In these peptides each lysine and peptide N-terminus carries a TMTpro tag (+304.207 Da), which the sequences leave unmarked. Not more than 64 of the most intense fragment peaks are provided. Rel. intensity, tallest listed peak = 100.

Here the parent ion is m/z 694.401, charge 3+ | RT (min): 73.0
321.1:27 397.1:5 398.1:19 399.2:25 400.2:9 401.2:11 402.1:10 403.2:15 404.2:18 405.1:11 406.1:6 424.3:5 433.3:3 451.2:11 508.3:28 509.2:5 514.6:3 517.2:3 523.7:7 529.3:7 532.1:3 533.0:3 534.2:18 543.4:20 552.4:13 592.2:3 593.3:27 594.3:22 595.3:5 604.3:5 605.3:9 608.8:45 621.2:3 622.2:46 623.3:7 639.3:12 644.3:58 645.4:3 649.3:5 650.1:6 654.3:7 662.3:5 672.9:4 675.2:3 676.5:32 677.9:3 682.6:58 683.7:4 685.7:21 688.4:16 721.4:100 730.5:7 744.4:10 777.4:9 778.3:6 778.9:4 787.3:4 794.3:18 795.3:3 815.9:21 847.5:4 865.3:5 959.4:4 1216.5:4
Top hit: ASAPLSQSGLATANGK - 0.99
PTMs: only the fixed ones
Calculated monoisotopic mass: 2080.1774 Da
Explained intensity: 54%
Bonds covered: 10 of 15
Residues the ladder does not order: A1-A3, P4-L5, S6-Q7, T12-A13
Peak labels:
451.2	y1
508.3	y2
622.2	y3
794.3	y5
398.1	y5 2+
865.3	y6
534.2	b3
744.4	b5
959.4	b7
523.7	b8 2+
552.4	b9 2+
1216.5	b10
608.8	b10 2+
644.3	b11 2+
730.5	b13 2+
787.3	b14 2+
815.9	b15 2+
604.3	y3-H2O
605.3	y3-NH3
777.4	y5-NH3
543.4	b9-H2O 2+
721.4	b13-H2O 2+
688.4	prec-H2O 3+
623.3	y3 13C
795.3	y5 13C

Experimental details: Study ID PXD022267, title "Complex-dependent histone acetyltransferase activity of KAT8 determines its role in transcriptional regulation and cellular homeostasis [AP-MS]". Taxonomy: Homo sapiens. The digesting enzyme was trypsin. Precursors were fragmented using CID; instrument: Orbitrap Fusion Lumos. MS2 resolution: low (0.5 m/z tolerance).